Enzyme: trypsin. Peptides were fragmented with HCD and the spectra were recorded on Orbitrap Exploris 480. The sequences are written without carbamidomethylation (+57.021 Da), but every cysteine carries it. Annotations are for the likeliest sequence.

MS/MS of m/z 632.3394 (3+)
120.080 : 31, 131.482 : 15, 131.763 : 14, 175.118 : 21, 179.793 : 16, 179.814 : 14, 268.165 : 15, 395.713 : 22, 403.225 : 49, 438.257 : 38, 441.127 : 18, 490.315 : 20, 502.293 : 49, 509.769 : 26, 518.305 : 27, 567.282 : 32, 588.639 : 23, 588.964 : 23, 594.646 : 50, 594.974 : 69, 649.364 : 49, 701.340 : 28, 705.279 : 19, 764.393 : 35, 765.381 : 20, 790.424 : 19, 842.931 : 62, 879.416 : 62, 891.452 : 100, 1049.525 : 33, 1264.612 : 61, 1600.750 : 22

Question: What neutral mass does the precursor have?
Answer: With 1.00728 as the proton mass, (m/z − 1.00728) × 3 = 1893.996 Da.

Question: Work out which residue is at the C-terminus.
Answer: Arginine [R].

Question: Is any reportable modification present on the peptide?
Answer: No reportable modification.

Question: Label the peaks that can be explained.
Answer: 175.118 -> y1 +R; 403.225 -> y3 +VE; 502.293 -> y4 +V; 649.364 -> y5 +F; 764.393 -> y6 +D; 879.416 -> y7 +D; 1049.525 -> y9 +GL; 1264.612 -> y11 +SQ; 701.340 -> y12^2 +H; 842.931 -> y15^2 +GIL; 891.452 -> y16^2 +P; 594.646 -> y16^3; 268.165 -> b3 +IPG; 518.305 -> internal PGILH; 120.080 -> Imm-F

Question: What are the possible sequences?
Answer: IPGILHSQGLDDFVVER, probability 99%